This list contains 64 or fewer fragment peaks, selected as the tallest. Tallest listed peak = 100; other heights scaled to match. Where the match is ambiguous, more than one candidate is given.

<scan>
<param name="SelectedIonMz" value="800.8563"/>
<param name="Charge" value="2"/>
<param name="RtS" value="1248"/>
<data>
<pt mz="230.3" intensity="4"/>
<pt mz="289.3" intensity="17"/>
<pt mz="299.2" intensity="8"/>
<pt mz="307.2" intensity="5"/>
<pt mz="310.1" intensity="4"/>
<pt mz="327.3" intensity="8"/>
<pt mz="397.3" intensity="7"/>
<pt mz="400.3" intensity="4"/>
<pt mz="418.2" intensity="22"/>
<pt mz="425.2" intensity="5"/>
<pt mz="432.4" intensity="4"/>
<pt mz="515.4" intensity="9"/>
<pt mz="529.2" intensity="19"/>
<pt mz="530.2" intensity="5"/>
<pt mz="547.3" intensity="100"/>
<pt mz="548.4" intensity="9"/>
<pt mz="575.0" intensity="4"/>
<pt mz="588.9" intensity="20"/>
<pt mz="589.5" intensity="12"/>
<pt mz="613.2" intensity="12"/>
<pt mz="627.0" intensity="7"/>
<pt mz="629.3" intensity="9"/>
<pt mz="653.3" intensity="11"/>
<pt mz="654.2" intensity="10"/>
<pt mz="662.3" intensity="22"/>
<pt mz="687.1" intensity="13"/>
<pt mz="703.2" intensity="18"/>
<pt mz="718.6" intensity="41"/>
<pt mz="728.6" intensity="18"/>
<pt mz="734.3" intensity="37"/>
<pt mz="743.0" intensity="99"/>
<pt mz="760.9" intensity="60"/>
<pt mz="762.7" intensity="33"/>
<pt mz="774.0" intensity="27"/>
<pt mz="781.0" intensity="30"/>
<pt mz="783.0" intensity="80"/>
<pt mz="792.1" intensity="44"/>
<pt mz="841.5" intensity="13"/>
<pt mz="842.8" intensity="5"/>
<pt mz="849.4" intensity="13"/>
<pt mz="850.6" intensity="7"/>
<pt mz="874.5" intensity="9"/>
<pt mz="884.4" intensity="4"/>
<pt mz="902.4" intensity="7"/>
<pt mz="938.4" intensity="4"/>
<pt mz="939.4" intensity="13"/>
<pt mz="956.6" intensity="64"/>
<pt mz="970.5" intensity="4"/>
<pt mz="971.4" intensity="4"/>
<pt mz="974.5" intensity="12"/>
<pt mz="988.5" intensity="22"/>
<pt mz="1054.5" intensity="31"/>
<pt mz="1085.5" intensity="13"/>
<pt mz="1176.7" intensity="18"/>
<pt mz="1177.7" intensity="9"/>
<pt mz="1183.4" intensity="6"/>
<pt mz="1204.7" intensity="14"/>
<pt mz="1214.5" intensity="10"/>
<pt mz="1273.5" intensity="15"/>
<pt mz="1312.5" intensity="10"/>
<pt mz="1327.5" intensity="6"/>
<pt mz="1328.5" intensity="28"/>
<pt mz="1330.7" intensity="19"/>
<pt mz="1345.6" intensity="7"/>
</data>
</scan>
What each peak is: y3 +GGR at 289.3 | y4 +E at 418.2 | y5 +E at 547.3 | y6 +D at 662.3 | y8 +VL at 874.5 | y9 +N at 988.5 | y11 +SE at 1204.7 | b1 +(tmt)-S(ph) at 397.3 | b3 +SE at 613.2 | b6 +NVL at 939.4 | b7 +D at 1054.5 | b9 +EE at 1312.5 | y4-H2O at 400.3 | y5-H2O at 529.2 | y9-H2O at 970.5 | b3-H3PO4 at 515.4 | b4-H3PO4 at 629.3 | b5-H3PO4 at 728.6 | b6-H3PO4 at 841.5 | b7-H3PO4 at 956.6 | b8-H3PO4 at 1085.5 | b11-H3PO4 at 1328.5 | precursor-H2O++ at 792.1 | y5 isotope at 548.4
Leading candidate: (tmt)-S(ph)SENVLDEEGGR (confident, 98%)
Formula: C58[13C]4H103N17[15N]O29P
Calculated mass: 1599.6981 Da
Precursor mass error: -0.0 ppm
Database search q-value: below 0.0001
Protein match: Microtubule-associated serine/threonine-protein kinase 3 (MAST3, O60307)
Protein positions: 134-145
Precursor neutral mass: 1599.698 Da

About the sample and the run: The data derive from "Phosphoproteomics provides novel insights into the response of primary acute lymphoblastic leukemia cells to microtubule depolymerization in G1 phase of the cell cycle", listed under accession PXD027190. The sample comes from Homo sapiens. The sample: strain: ALL-5 primary acute lymphoblastic leukemia cells; material: cells (G1 phase, elutriated); health: acute lymphoblastic leukemia; medium: Iscove's Modified Dulbecco's Medium with supplements; extract: phosphopeptide enriched (TiO2 and Fe-NTA). Digestion was done with trypsin. The mass spectrometer used for acquisition was Orbitrap Fusion Lumos. Low-resolution MS/MS; allow 0.5 m/z on fragment masses.